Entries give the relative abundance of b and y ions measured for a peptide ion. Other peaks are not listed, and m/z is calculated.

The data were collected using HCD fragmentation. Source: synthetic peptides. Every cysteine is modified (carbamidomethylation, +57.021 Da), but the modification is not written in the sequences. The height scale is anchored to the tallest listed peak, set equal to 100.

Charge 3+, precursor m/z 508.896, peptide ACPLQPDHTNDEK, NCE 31
mz:147.113; intensity:11.00; ion:y1
mz:232.075; intensity:47.00; ion:b2
mz:276.155; intensity:22.00; ion:y2
mz:372.170; intensity:1.00; ion:y6²⁺
mz:391.182; intensity:2.00; ion:y3
mz:478.209; intensity:13.00; ion:y8²⁺
mz:505.225; intensity:5.00; ion:y4
mz:542.239; intensity:5.00; ion:y9²⁺
mz:598.781; intensity:6.00; ion:y10²⁺
mz:606.273; intensity:10.00; ion:y5
mz:647.307; intensity:58.01; ion:y11²⁺
mz:743.332; intensity:16.00; ion:y6
mz:858.359; intensity:4.00; ion:y7
mz:955.412; intensity:100.00; ion:y8
mz:1083.470; intensity:4.00; ion:y9
mz:1196.554; intensity:4.00; ion:y10

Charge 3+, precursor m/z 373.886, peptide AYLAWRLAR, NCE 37
mz:175.119; intensity:56.98; ion:y1
mz:235.108; intensity:12.00; ion:b2
mz:246.156; intensity:12.00; ion:y2
mz:258.174; intensity:4.00; ion:y4²⁺
mz:348.192; intensity:2.00; ion:b3
mz:351.214; intensity:16.00; ion:y5²⁺
mz:359.240; intensity:32.01; ion:y3
mz:386.732; intensity:52.98; ion:y6²⁺
mz:443.275; intensity:100.00; ion:y7²⁺
mz:515.341; intensity:2.00; ion:y4
mz:524.806; intensity:18.01; ion:y8²⁺
mz:701.421; intensity:3.00; ion:y5
mz:772.458; intensity:4.00; ion:y6

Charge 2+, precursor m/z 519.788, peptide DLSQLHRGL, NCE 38
mz:132.102; intensity:4.00; ion:y1
mz:189.123; intensity:2.00; ion:y2
mz:229.118; intensity:52.00; ion:b2
mz:241.645; intensity:5.00; ion:y4²⁺
mz:298.187; intensity:6.00; ion:y5²⁺
mz:316.150; intensity:9.00; ion:b3
mz:345.224; intensity:34.01; ion:y3
mz:362.217; intensity:3.00; ion:y6²⁺
mz:405.733; intensity:26.00; ion:y7²⁺
mz:425.730; intensity:2.00; ion:b7²⁺
mz:444.209; intensity:4.00; ion:b4
mz:462.275; intensity:5.00; ion:y8²⁺
mz:482.283; intensity:95.02; ion:y4
mz:557.293; intensity:2.00; ion:b5
mz:595.367; intensity:85.01; ion:y5
mz:723.426; intensity:37.99; ion:y6
mz:810.458; intensity:100.00; ion:y7

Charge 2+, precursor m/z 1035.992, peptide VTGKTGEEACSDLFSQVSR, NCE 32
mz:175.119; intensity:39.70; ion:y1
mz:201.123; intensity:14.71; ion:b2
mz:262.151; intensity:44.12; ion:y2
mz:361.219; intensity:42.65; ion:y3
mz:386.240; intensity:64.70; ion:b4
mz:487.287; intensity:85.30; ion:b5
mz:489.278; intensity:22.06; ion:y4
mz:576.310; intensity:89.70; ion:y5
mz:673.352; intensity:39.70; ion:b7
mz:723.378; intensity:48.54; ion:y6
mz:802.394; intensity:39.70; ion:b8
mz:836.462; intensity:100.00; ion:y7
mz:873.431; intensity:33.81; ion:b9
mz:907.423; intensity:47.07; ion:y16²⁺
mz:935.934; intensity:100.00; ion:y17²⁺
mz:951.489; intensity:36.77; ion:y8
mz:986.457; intensity:64.70; ion:y18²⁺
mz:1038.521; intensity:77.93; ion:y9
mz:1198.552; intensity:83.84; ion:y10
mz:1235.521; intensity:27.93; ion:b12
mz:1269.589; intensity:66.16; ion:y11
mz:1398.632; intensity:54.39; ion:y12
mz:1584.696; intensity:41.19; ion:y14
mz:1685.744; intensity:32.35; ion:y15

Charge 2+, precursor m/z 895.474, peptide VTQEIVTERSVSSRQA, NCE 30
mz:218.114; intensity:7.00; ion:y2
mz:329.182; intensity:10.00; ion:b3
mz:445.744; intensity:36.01; ion:y8²⁺
mz:458.225; intensity:37.01; ion:b4
mz:461.247; intensity:13.00; ion:y4
mz:548.279; intensity:12.00; ion:y5
mz:560.789; intensity:9.00; ion:y10²⁺
mz:571.309; intensity:23.00; ion:b5
mz:572.304; intensity:6.00; ion:b10²⁺
mz:666.865; intensity:60.01; ion:y12²⁺
mz:670.377; intensity:10.00; ion:b6
mz:734.379; intensity:21.00; ion:y7
mz:786.921; intensity:100.00; ion:b14²⁺
mz:795.416; intensity:8.00; ion:y14²⁺
mz:845.940; intensity:9.00; ion:y15²⁺
mz:850.950; intensity:43.99; ion:b15²⁺
mz:890.480; intensity:15.00; ion:y8
mz:1056.568; intensity:11.00; ion:b9
mz:1242.669; intensity:8.00; ion:b11

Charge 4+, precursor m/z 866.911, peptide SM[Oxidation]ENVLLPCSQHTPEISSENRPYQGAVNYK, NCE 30
mz:147.113; intensity:17.65; ion:y1
mz:235.075; intensity:55.86; ion:b2
mz:310.176; intensity:23.54; ion:y2
mz:364.117; intensity:17.65; ion:b3
mz:424.219; intensity:20.59; ion:y3
mz:478.160; intensity:23.54; ion:b4
mz:523.287; intensity:2.94; ion:y4
mz:577.229; intensity:38.23; ion:b5
mz:655.336; intensity:2.94; ion:y11²⁺
mz:690.313; intensity:14.71; ion:b6
mz:803.397; intensity:11.77; ion:b7
mz:863.431; intensity:11.77; ion:y15²⁺
mz:888.082; intensity:100.00; ion:y23³⁺
mz:925.777; intensity:26.46; ion:y24³⁺
mz:963.471; intensity:8.83; ion:y25³⁺
mz:976.479; intensity:41.19; ion:y17²⁺
mz:1027.003; intensity:26.46; ion:y18²⁺
mz:1039.521; intensity:5.88; ion:y9
mz:1095.532; intensity:11.77; ion:y19²⁺
mz:1203.078; intensity:5.88; ion:y21²⁺
mz:1309.665; intensity:2.94; ion:y11
mz:1331.619; intensity:26.46; ion:y23²⁺

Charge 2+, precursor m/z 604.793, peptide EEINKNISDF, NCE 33
mz:166.086; intensity:100.00; ion:y1
mz:259.092; intensity:42.99; ion:b2
mz:281.113; intensity:43.99; ion:y2
mz:368.145; intensity:7.00; ion:y3
mz:372.177; intensity:6.00; ion:b3
mz:540.272; intensity:7.00; ion:y9²⁺
mz:614.314; intensity:7.00; ion:b5
mz:723.367; intensity:12.00; ion:y6
mz:728.357; intensity:16.00; ion:b6
mz:837.410; intensity:29.00; ion:y7
mz:950.494; intensity:18.01; ion:y8

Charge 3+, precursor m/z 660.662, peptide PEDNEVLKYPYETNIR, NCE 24
mz:175.119; intensity:11.47; ion:y1
mz:227.103; intensity:16.39; ion:b2
mz:342.130; intensity:9.84; ion:b3
mz:402.246; intensity:4.92; ion:y3
mz:446.730; intensity:72.12; ion:y7²⁺
mz:456.173; intensity:4.92; ion:b4
mz:503.294; intensity:11.47; ion:y4
mz:528.261; intensity:42.63; ion:y8²⁺
mz:544.767; intensity:50.83; ion:b9²⁺
mz:585.215; intensity:14.76; ion:b5
mz:592.309; intensity:18.03; ion:y9²⁺
mz:593.293; intensity:9.84; ion:b10²⁺
mz:632.336; intensity:21.31; ion:y5
mz:648.851; intensity:16.39; ion:y10²⁺
mz:684.284; intensity:21.31; ion:b6
mz:698.385; intensity:14.76; ion:y11²⁺
mz:739.346; intensity:4.92; ion:b12²⁺
mz:762.906; intensity:9.84; ion:y12²⁺
mz:795.400; intensity:16.39; ion:y6
mz:797.368; intensity:24.58; ion:b7
mz:819.928; intensity:14.76; ion:y13²⁺
mz:877.441; intensity:65.58; ion:y14²⁺
mz:892.452; intensity:100.00; ion:y7
mz:925.463; intensity:19.68; ion:b8
mz:941.963; intensity:27.88; ion:y15²⁺
mz:1055.516; intensity:24.58; ion:y8
mz:1088.526; intensity:18.03; ion:b9

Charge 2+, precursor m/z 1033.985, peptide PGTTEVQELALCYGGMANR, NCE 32
mz:155.081; intensity:26.00; ion:b2
mz:175.119; intensity:27.00; ion:y1
mz:256.129; intensity:32.01; ion:b3
mz:357.177; intensity:13.00; ion:b4
mz:486.219; intensity:62.99; ion:b5
mz:585.288; intensity:27.00; ion:b6
mz:605.282; intensity:28.00; ion:y6
mz:768.346; intensity:33.01; ion:y7
mz:842.389; intensity:28.00; ion:b8
mz:928.376; intensity:50.98; ion:y8
mz:1041.460; intensity:66.02; ion:y9
mz:1112.498; intensity:100.00; ion:y10
mz:1225.582; intensity:62.01; ion:y11
mz:1354.624; intensity:66.02; ion:y12
mz:1482.683; intensity:87.01; ion:y13
mz:1581.751; intensity:38.99; ion:y14
mz:1710.794; intensity:21.00; ion:y15

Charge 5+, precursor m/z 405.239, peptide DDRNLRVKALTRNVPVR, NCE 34
mz:175.119; intensity:100.00; ion:y1
mz:186.124; intensity:24.58; ion:y3²⁺
mz:251.106; intensity:3.28; ion:b4²⁺
mz:274.187; intensity:44.26; ion:y2
mz:333.189; intensity:1.64; ion:b8³⁺
mz:356.868; intensity:9.84; ion:b9³⁺
mz:370.730; intensity:4.92; ion:y6²⁺
mz:371.240; intensity:100.00; ion:y3
mz:385.699; intensity:22.95; ion:b6²⁺
mz:387.162; intensity:3.28; ion:b3
mz:421.254; intensity:80.32; ion:y7²⁺
mz:435.233; intensity:9.84; ion:b7²⁺
mz:470.309; intensity:6.56; ion:y4
mz:477.796; intensity:63.92; ion:y8²⁺
mz:480.279; intensity:32.79; ion:b12³⁺
mz:499.281; intensity:36.06; ion:b8²⁺
mz:501.205; intensity:4.92; ion:b4
mz:507.995; intensity:3.28; ion:y13³⁺
mz:513.314; intensity:31.15; ion:y9²⁺
mz:518.294; intensity:98.34; ion:b13³⁺
mz:534.799; intensity:11.47; ion:b9²⁺
mz:551.317; intensity:13.11; ion:b14³⁺
mz:577.362; intensity:3.28; ion:y10²⁺
mz:584.352; intensity:9.84; ion:y5